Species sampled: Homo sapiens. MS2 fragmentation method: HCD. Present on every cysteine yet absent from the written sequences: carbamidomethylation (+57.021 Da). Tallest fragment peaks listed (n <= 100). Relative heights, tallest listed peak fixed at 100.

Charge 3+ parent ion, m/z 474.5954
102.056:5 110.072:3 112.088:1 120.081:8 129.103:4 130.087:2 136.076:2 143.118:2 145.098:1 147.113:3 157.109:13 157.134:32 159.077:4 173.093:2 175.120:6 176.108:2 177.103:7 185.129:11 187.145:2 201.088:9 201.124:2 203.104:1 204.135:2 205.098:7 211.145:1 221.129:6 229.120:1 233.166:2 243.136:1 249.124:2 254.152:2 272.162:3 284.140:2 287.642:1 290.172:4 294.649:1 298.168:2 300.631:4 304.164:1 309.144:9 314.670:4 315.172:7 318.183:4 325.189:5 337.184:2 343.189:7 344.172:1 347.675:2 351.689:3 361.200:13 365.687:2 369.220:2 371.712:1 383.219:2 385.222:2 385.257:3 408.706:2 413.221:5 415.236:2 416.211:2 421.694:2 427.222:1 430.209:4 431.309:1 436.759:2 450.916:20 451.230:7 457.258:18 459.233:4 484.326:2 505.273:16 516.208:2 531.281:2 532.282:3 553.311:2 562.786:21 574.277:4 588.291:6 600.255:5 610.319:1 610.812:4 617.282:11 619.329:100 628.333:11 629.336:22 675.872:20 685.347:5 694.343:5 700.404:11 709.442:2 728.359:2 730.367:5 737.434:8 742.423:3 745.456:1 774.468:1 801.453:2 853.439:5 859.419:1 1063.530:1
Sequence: ALIDRPAPHFER (99%)
Formula: C64H100N20O17
Calculated mass: 1420.7575 Da
Mass error: +4.8 ppm
Bond coverage: 10 of 11
Protein match: Protein 4.1 (EPB41, P11171)
Protein's organism: Homo sapiens
Measured neutral mass: 1420.764 Da
Labelled peaks: 175.120: y1; 304.164: y2; 451.230: y3; 588.291: y4; 294.649: y4++; 685.347: y5; 853.439: y7; 427.222: y7++; 505.273: y8++; 562.786: y9++; 619.329: y10++; 413.221: y10+++; 675.872: y11++; 450.916: y11+++; 185.129: b2; 737.434: b7; 369.220: b7++; 157.109: y1-H2O; 610.319: y10-H2O++; 610.812: y10-NH3++; 325.189: b6-NH3++; 157.134: a2; 709.442: a7; 201.124: int. ID-CO; 229.120: int. ID; 385.222: int. IDR; 102.056: immonium E; 110.072: immonium H; 112.088: immonium R-NH3; 120.081: immonium F